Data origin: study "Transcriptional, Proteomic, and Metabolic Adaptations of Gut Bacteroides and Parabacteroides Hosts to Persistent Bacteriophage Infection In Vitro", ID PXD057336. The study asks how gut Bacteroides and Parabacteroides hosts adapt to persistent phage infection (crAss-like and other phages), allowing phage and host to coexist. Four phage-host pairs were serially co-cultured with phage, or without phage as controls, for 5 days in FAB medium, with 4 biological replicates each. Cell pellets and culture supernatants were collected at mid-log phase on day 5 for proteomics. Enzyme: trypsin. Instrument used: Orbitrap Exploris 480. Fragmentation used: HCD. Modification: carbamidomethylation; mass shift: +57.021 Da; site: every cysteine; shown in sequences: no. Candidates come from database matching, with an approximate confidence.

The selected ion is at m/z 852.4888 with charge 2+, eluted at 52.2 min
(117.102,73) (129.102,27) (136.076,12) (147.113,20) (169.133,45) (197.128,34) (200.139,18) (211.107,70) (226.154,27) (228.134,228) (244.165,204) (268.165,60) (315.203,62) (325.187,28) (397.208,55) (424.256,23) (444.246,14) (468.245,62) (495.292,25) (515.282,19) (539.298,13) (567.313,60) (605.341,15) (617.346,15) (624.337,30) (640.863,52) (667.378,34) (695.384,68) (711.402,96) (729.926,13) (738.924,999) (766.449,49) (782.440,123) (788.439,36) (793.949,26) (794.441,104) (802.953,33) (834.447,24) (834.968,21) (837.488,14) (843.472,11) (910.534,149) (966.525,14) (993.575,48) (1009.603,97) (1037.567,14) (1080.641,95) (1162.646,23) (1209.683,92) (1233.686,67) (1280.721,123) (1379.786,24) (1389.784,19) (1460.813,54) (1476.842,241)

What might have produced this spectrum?
VQPVAEAVKAPVAEAPK - very strong

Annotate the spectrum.
129.102 -> y1-18, 147.113 -> y1, 169.133 -> int(PV-28), 197.128 -> int(PV), 200.139 -> a2, 211.107 -> b2-17, 226.154 -> y2-18, 228.134 -> b2, 244.165 -> y2, 268.165 -> int(PVA), 315.203 -> y3, 325.187 -> b3, 397.208 -> int(PVAE), 424.256 -> b4, 444.246 -> y4, 468.245 -> int(PVAEA), 495.292 -> b5, 515.282 -> y5, 567.313 -> int(PVAEAV), 605.341 -> y12^2+, 624.337 -> b6, 640.863 -> y13^2+, 711.402 -> y7, 729.926 -> y15-18^2+, 738.924 -> y15^2+, 766.449 -> a8, 782.440 -> y8, 793.949 -> y16-18^2+, 794.441 -> b8, 802.953 -> y16^2+, 910.534 -> y9, 993.575 -> b10, 1009.603 -> y10, 1080.641 -> y11, 1209.683 -> y12, 1280.721 -> y13, 1379.786 -> y14, 1389.784 -> b14, 1460.813 -> b15, 1476.842 -> y15

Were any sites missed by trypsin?
Count: 1. Location: after K9.

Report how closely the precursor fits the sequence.
Compared with the calculated m/z (852.4882), the error amounts to +0.7 ppm.